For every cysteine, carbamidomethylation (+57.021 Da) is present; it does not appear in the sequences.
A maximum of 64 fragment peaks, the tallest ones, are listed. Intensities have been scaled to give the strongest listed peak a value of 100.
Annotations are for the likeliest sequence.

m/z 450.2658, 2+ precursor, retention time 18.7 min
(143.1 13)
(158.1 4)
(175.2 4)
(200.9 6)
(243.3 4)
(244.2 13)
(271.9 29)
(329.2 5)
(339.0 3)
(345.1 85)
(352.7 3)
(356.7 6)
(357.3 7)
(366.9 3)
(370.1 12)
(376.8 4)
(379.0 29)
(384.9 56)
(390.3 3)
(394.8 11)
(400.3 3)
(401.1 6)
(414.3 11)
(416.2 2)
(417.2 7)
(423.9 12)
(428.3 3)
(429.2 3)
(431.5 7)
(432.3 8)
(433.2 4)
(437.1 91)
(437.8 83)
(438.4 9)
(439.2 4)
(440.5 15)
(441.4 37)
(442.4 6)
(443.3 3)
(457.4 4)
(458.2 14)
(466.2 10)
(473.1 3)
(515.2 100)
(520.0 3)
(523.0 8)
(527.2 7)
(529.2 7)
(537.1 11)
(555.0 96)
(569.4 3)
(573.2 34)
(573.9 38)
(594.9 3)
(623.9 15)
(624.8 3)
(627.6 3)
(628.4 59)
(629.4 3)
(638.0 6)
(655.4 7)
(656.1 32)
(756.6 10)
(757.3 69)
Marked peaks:
| m/z | ion |
|---|---|
| 345.1 | y3 +TPK |
| 458.2 | y4 +I |
| 515.2 | y5 +G |
| 628.4 | y6 +L |
| 757.3 | y7 +E |
| 379.0 | y7^2+ |
| 143.1 | b2 +AA |
| 271.9 | b3 +E |
| 384.9 | b4 +L |
| 555.0 | b6 +GI |
| 656.1 | b7 +T |
| 370.1 | y7-H2O^2+ |
| 537.1 | b6-H2O |
| 244.2 | y2 or a3 |
| 441.4 | precursor-H2O^2+ |
| 629.4 | y6 13C |
Peptide candidates:
1. AAELGITPK [secure, 99%]
Modified residues: none
Formula: C40H70N10O13
Calculated monoisotopic mass: 898.5124 Da
Mass error: +5.2 ppm
Backbone bonds with an ion: 6 of 8
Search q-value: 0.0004
Taxon: Trichococcus patagoniensis
Measured neutral mass: 898.517 Da

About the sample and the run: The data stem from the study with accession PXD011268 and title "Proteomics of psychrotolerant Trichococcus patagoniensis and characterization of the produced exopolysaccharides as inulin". Sample from Trichococcus patagoniensis. Sample details: strain: DSM 18806T; material: cells; treatment: growth at 0 °C; extract: French press lysate, in-gel tryptic digest; fraction: gel slice b. Digestion: trypsin. The spectra come from LTQ Orbitrap, and fragmentation was by CID. The fragment scans are low resolution (about ±0.5 m/z).